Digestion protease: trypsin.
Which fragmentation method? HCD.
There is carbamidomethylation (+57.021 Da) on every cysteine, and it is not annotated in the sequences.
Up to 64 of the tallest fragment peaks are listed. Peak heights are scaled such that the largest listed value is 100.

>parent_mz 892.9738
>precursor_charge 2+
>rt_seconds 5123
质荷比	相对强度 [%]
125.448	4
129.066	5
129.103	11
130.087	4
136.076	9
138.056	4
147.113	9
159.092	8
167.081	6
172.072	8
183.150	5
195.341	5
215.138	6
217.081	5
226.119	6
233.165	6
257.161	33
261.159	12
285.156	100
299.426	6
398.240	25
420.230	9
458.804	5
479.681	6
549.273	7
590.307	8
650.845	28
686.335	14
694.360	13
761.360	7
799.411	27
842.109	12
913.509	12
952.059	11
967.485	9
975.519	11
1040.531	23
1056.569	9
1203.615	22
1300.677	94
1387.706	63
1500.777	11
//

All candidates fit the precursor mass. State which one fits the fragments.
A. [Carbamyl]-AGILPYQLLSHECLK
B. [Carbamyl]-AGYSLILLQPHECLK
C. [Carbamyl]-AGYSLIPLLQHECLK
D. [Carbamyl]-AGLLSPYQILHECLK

Candidate D: [Carbamyl]-AGLLSPYQILHECLK.

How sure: 0.99
Explained peaks:
  129.103 y1-H2O
  130.087 y1-NH3
  136.076 imm. Y
  147.113 y1
  172.072 b2
  257.161 a3
  285.156 b3
  398.240 b4
  420.230 y3
  549.273 y4
  650.845 y10^2
  686.335 y5
  694.360 y11^2
  799.411 y6
  1203.615 y9
  1300.677 y10
  1387.706 y11
  1500.777 y12